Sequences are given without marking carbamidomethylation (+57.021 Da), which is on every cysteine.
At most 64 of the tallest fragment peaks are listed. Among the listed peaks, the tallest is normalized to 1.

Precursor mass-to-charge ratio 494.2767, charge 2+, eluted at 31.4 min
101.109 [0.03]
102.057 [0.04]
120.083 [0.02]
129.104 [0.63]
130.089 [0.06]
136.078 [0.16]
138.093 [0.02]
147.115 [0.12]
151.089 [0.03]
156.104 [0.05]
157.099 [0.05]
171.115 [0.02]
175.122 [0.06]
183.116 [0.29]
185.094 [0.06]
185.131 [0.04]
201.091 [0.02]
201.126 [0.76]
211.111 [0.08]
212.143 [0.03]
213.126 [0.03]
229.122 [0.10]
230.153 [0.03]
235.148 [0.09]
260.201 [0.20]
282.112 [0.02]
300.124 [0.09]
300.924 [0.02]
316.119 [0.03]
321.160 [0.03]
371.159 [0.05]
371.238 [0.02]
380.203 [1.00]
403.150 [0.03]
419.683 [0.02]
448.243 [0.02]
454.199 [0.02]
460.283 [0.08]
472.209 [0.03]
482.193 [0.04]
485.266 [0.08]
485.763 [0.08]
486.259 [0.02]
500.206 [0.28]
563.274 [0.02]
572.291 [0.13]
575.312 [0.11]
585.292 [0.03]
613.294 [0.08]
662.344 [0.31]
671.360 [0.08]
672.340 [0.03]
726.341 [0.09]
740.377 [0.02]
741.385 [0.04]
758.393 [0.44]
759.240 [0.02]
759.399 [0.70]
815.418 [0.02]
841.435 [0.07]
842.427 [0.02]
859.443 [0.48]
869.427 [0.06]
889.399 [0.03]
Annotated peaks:
- 175.122: y1
- 572.291: y4
- 671.360: y5
- 758.393: y6
- 859.443: y7
- 230.153: b2
- 321.160: y2-NH3
- 740.377: y6-H2O
- 841.435: y7-H2O
- 212.143: b2-H2O
- 213.126: b2-NH3
- 486.259: b5-NH3
- 101.109: a1
- 485.266: precursor-H2O(2+)
- 485.763: precursor-NH3(2+)
- 120.083: imm F
- 136.078: imm Y
Best hit: KTSVSFYR (0.90)
Precursor mass error: +20.6 ppm; Explained intensity: 23%; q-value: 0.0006; Protein match: Ribonuclease J (rnjA, A0A1D2KE14); Protein positions: 132-139; Taxon: Brochothrix thermosphacta; Precursor neutral mass: 986.539 Da; Residues whose order the peaks leave open: S5-Y7
Further peaks fit a co-eluting peptide: EVPSDAEIK [z=2] - y1 147.115, b2 229.122, y2 260.201, y4 460.283, y5 575.312, y6 662.344, y7 759.399

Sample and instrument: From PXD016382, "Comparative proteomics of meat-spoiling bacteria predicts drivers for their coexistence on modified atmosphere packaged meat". Cleavage enzyme: trypsin. Run on Q Exactive HF-X, fragmented with HCD.